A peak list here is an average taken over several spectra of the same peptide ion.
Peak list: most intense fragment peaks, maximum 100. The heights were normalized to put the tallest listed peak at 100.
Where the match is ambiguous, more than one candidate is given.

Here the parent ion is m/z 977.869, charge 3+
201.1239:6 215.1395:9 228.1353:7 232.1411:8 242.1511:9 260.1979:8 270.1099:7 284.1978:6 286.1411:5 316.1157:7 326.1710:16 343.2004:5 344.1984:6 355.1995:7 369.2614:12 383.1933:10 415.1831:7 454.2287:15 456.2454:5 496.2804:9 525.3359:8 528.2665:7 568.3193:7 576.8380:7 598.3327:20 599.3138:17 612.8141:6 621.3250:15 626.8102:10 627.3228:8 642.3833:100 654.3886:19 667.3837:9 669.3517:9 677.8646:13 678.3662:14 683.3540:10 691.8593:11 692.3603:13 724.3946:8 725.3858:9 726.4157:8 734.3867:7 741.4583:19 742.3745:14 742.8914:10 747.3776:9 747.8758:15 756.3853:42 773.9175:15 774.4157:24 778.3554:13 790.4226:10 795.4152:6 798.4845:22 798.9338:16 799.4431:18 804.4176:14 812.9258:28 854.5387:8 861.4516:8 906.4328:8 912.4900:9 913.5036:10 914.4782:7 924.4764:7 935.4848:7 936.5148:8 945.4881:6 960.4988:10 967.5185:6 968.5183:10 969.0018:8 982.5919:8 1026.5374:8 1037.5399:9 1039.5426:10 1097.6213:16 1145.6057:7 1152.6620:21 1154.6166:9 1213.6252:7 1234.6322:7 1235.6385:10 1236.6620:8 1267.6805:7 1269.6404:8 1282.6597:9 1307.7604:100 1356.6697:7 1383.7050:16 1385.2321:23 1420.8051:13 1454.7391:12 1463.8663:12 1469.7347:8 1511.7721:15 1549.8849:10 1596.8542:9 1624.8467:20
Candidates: {"RVINDKGENGWLEIPIDQLVPGDIIK": 0.99}
Modified residues: none | Chemical formula: C132H215N35O40 | Theoretical neutral mass: 2930.5866 Da | Backbone bonds with an ion: 17 of 25 | From protein: Magnesium-transporting ATPase, P-type 1 (mgtA, P0ABB8) | Order taken from the database: R1-I3, G7-E8, G10-W11, P21-I24, I25-K26
Assignments:
internal-IN: 228.14
b4++: 242.15
y2+: 260.20
internal-PGD: 270.11
internal-GDI: 286.14
internal-PID: 326.17
b6-NH3++: 355.20
b3+: 369.26
internal-PGDI: 383.19
internal-PIDQ: 454.23
internal-DQLV: 456.25
internal-PGDII: 496.28
b5+: 598.33
b11-NH3++: 626.81
b11-NH3++ M+1: 627.32
y6+: 642.38
y12++: 654.39
b12-NH3++: 683.35
b12++: 691.86
b12++ M+1: 692.36
b6+: 726.42
y7+: 741.46
b13-H2O++: 747.38
b13-NH3++: 747.88
b13++: 756.39
b14-NH3++: 804.42
b14++: 812.93
y8+: 854.54
b15++: 861.45
b8+: 912.49
b8+ M+1: 913.50
y9+: 982.59
b9+: 1026.54
b18++: 1039.54
y10+: 1097.62
b20++: 1145.61
b22-H2O++: 1213.63
b11+: 1269.64
y12+: 1307.76
b13+: 1511.77
y14+: 1549.88
a14+: 1596.85
b14+: 1624.85

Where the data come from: The analysed material came from Escherichia coli. Ion dissociation was performed by HCD.